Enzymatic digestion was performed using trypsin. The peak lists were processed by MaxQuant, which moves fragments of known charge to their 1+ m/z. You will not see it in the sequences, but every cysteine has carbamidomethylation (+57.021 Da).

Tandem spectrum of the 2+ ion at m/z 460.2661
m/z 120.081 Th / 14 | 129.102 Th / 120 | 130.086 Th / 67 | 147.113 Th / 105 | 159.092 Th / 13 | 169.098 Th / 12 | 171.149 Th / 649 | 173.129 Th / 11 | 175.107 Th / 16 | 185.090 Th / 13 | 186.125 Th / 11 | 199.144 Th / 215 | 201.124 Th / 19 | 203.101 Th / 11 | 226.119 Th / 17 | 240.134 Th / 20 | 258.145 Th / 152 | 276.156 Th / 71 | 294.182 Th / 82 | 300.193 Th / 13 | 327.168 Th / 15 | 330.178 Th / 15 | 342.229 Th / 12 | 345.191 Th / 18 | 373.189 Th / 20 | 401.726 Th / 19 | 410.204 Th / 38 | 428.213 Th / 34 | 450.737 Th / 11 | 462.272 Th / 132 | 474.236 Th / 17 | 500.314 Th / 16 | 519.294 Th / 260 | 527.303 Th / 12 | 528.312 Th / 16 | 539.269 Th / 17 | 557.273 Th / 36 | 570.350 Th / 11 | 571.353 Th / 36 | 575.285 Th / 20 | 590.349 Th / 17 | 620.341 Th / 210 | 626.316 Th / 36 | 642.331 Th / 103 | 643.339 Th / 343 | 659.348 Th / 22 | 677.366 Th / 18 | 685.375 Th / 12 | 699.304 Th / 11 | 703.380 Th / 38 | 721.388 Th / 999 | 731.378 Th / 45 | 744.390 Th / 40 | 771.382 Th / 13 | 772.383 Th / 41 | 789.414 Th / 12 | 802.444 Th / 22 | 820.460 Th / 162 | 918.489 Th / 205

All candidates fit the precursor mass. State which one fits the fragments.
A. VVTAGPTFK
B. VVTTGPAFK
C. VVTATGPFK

VVTTGPAFK, labeled B.

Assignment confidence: 99%
What each peak is:
147.113,y1
294.182,y2
462.272,y4
519.294,y5
620.341,y6
721.388,y7
820.460,y8
199.144,b2
300.193,b3
129.102,y1-H2O
130.086,y1-NH3
703.380,y7-H2O
802.444,y8-H2O
401.726,y8-H2O++
171.149,a2
169.098,PA internal
173.129,VT-CO internal
175.107,TT-CO internal
185.090,TT-H2O internal
201.124,VT internal
203.101,TT internal
226.119,GPA internal
327.168,TGPA internal
373.189,GPAF internal
120.081,imm F